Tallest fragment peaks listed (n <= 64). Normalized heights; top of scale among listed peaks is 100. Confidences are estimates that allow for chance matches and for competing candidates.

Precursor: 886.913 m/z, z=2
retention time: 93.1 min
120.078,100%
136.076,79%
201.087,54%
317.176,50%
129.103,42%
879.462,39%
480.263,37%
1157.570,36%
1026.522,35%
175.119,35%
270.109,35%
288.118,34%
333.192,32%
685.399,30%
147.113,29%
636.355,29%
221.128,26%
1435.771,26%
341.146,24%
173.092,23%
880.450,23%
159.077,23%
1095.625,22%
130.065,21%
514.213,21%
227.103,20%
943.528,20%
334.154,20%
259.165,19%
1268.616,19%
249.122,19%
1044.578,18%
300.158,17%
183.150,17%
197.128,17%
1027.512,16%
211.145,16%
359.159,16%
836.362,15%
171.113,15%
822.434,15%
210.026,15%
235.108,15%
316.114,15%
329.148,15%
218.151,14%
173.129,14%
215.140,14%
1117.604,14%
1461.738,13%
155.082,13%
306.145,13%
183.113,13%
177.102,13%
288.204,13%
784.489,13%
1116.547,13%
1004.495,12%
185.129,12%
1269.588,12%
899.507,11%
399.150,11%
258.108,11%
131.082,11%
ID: AESAEQMFGWGVFWK
Conf.: near certain
Modifications: none | Theoretical neutral mass: 1771.8028 Da | Share of listed intensity explained: 35% | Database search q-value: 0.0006 | Observed mass: 1771.811 Da | Order taken from the database: A1-E2, E5-Q6, G11-V12
Peak labels:
120.078,100% = unknown
136.076,79% = unknown
201.087,54% = b2
317.176,50% = unknown
129.103,42% = y1-H2O
879.462,39% = y7
480.263,37% = y3
1157.570,36% = y9
1026.522,35% = y8
175.119,35% = unknown
270.109,35% = b3-H2O
288.118,34% = b3
333.192,32% = y2
685.399,30% = unknown
147.113,29% = y1
636.355,29% = y5
221.128,26% = unknown
1435.771,26% = unknown
341.146,24% = b4-H2O
173.092,23% = a2
880.450,23% = unknown
159.077,23% = unknown
1095.625,22% = unknown
130.065,21% = unknown
514.213,21% = unknown
227.103,20% = unknown
943.528,20% = unknown
334.154,20% = unknown
259.165,19% = unknown
1268.616,19% = y10-NH3
249.122,19% = unknown
1044.578,18% = unknown
300.158,17% = unknown
183.150,17% = unknown
197.128,17% = unknown
1027.512,16% = unknown
211.145,16% = unknown
359.159,16% = b4
836.362,15% = unknown
171.113,15% = unknown
822.434,15% = y6
210.026,15% = unknown
235.108,15% = unknown
316.114,15% = unknown
329.148,15% = int(AEQ)
218.151,14% = unknown
173.129,14% = unknown
215.140,14% = unknown
1117.604,14% = unknown
1461.738,13% = unknown
155.082,13% = unknown
306.145,13% = unknown
183.113,13% = unknown
177.102,13% = unknown
288.204,13% = unknown
784.489,13% = unknown
1116.547,13% = unknown
1004.495,12% = unknown
185.129,12% = unknown
1269.588,12% = unknown
899.507,11% = unknown
399.150,11% = unknown
258.108,11% = unknown
131.082,11% = unknown

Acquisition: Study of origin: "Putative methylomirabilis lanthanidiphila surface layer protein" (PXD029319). Sample origin: Candidatus Methylomirabilis lanthanidiphila. Experimental condition: material: enriched S-layer patches from bioreactor enrichment culture; medium: nitrite mineral medium with methane; extract: S-layer enrichment (SDS boiling, ultracentrifugation). The digest was prepared with trypsin. The peptides were measured on Q Exactive.